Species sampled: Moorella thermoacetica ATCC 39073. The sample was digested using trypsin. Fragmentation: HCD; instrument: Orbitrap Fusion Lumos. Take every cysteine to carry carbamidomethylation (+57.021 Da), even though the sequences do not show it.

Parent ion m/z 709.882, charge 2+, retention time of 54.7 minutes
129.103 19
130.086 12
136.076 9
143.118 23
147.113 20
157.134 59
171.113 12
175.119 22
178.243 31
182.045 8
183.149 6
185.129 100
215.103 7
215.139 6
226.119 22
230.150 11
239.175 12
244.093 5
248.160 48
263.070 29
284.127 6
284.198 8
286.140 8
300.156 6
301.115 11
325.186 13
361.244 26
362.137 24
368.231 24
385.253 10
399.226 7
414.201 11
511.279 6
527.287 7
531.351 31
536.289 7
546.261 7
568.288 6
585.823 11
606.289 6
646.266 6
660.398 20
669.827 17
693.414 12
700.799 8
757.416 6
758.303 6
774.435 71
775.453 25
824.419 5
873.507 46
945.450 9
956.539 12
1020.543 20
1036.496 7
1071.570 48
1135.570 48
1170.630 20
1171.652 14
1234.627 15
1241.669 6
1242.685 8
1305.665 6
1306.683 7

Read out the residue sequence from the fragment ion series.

The precursor is at m/z 709.882, its charge is 2+, and its neutral mass is 1417.749 Da.

The y series is read from the C-terminus and starts from water plus a proton (19.018):
y1 147.113: +128.095 = K
y2 248.160: +101.047 = T
y3 361.244: +113.084 = L/I
y5 531.351: +170.107 = maybe A + V, or G + L/I; order not shown
y6 660.398: +129.047 = E
y7 774.435: +114.037 = N
y8 873.507: +99.072 = V
y9 1020.543: +147.036 = M(+15.99)
y10 1135.570: +115.027 = D
y11 1234.627: +99.057 = V
y12 1305.665: +71.038 = A
What remains between the final y ion and the whole peptide (MH+)? 113.09 = L/I

b ladder as read from the N-terminus, with a proton (1.007) as the base:
b2 185.129: +184.122 = maybe A + L/I; order not shown
b3 284.198: +99.069 = V
b4 399.226: +115.028 = D
b5 546.261: +147.035 = M(+15.99)
b 945.450: +399.189 = residues left unassigned

b 945.450 plus y 531.351 differs from the neutral mass plus two protons by 57.04 = G
b 945.450 plus y 361.244 differs from the neutral mass plus two protons by 113.07 = L/I

The match is the peptide IAVDM[Oxidation]VNEGLITK. Its calculated mass is 1417.749 Da. The steps do not tell L from I, so the letters chosen there are not shown by the ladders.

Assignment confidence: very strong
Annotated peaks: 129.10: y1-H2O, 130.09: y1-NH3, 143.12: AV-CO internal, 147.11: y1, 157.13: a2, 171.11: AV internal, 185.13: b2, 215.10: VD internal, 215.14: IT internal, 230.15: y2-H2O, 244.09: NE internal, 248.16: y2, 263.07: DM[Oxidation] internal, 284.20: b3, 286.14: AVD internal, 300.16: EGL internal, 301.12: NEG internal, 361.24: y3, 362.14: VDM[Oxidation] internal, 399.23: b4, 414.20: NEGL internal, 531.35: y5, 536.29: y10-CH4SO^2, 546.26: b5, 568.29: y10^2, 660.40: y6, 757.42: y7-NH3, 774.44: y7, 824.42: b8-CH4SO, 873.51: y8, 945.45: b9, 956.54: y9-CH4SO, 1020.54: y9, 1071.57: y10-CH4SO, 1135.57: y10, 1234.63: y11, 1305.67: y12